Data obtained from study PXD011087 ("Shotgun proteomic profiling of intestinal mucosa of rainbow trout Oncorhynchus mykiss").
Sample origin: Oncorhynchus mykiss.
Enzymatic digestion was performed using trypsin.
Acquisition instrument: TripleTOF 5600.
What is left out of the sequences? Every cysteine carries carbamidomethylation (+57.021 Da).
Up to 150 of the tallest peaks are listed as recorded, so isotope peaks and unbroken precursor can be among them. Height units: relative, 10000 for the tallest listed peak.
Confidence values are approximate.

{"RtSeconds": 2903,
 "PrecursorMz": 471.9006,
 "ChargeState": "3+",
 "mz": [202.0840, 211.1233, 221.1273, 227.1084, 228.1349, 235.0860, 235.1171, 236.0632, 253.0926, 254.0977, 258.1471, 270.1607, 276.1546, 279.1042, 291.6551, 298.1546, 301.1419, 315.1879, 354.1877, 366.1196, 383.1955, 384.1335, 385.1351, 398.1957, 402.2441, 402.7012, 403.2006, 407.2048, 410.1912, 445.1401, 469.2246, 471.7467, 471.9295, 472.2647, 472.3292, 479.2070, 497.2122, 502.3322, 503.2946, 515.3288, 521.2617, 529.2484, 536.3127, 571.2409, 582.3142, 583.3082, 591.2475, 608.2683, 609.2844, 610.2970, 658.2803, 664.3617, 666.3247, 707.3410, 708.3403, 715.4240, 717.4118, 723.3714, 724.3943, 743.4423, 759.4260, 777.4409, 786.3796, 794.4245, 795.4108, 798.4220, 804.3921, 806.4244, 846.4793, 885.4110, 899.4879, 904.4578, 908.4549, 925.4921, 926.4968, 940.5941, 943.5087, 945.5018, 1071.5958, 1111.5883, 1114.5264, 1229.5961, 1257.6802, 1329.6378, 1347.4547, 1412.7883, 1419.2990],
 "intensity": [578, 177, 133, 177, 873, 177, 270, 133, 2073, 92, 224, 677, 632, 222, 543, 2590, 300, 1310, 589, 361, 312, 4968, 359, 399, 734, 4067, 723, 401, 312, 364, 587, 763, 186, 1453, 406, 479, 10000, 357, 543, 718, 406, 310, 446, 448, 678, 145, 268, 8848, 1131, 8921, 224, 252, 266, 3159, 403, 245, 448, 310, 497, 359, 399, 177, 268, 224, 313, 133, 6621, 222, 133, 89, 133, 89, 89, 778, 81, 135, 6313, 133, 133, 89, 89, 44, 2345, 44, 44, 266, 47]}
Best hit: DHMLIPVSNMEK, probability 99%
Modifications: none
Mass error: +0.5 ppm
Bond coverage: 7 of 11
Neutral mass: 1412.680 Da
Fragment matches:
| m/z | ion |
|---|---|
| 276.1546 | y(2) |
| 608.2683 | y(5) |
| 804.3921 | y(7) |
| 402.7012 | y(7) 2+ |
| 253.0926 | b(2) |
| 384.1335 | b(3) |
| 497.2122 | b(4) |
| 610.2970 | b(5) |
| 707.3410 | b(6) |
| 354.1877 | b(6) 2+ |
| 806.4244 | b(7) |
| 258.1471 | y(2)-H2O |
| 591.2475 | y(5)-NH3 |
| 786.3796 | y(7)-H2O |
| 235.0860 | b(2)-H2O |
| 366.1196 | b(3)-H2O |
| 479.2070 | b(4)-H2O |
| 469.2246 | a(4) |
| 202.0840 | int(SN) |
| 658.2803 | int(PVSNME) |
| 254.0977 | b(2) isotope |
| 385.1351 | b(3) isotope |
| 403.2006 | y(7) 2+ isotope |
| 708.3403 | b(6) isotope |